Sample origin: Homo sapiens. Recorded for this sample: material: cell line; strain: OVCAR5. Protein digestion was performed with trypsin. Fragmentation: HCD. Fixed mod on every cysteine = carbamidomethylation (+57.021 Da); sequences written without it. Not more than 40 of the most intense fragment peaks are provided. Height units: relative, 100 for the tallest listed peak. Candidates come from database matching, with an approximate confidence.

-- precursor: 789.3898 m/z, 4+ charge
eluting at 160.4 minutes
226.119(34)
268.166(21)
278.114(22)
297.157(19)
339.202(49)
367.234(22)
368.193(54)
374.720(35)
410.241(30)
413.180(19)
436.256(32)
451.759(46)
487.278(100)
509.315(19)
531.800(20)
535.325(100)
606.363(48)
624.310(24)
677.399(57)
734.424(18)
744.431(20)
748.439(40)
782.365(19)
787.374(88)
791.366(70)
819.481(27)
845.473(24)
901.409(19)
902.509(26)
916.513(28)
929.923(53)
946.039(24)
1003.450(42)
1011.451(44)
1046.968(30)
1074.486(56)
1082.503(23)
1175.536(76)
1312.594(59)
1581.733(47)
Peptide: PAPVAVAAAATAAAYGGYPTAHTATDYGYTQR, probability 99%
Chemical formula: C141H208N38O45
Mass error: +4.6 ppm
Protein: Zinc finger RNA-binding protein (ZFR, Q96KR1)
Peak annotations: 624.310 (y5); 787.374 (y6); 1003.450 (y8); 1074.486 (y9); 1175.536 (y10); 1312.594 (y11); 1581.733 (y14); 791.366 (y14^2); 901.409 (y16^2); 929.923 (y17^2); 1011.451 (y18^2); 1046.968 (y19^2); 436.256 (b5); 535.325 (b6); 606.363 (b7); 677.399 (b8); 748.439 (b9); 819.481 (b10); 782.365 (y14-H2O^2); 902.509 (b11-H2O); 268.166 (internal-APV); 278.114 (internal-YGG); 339.202 (internal-APVA); 367.234 (internal-PVAV)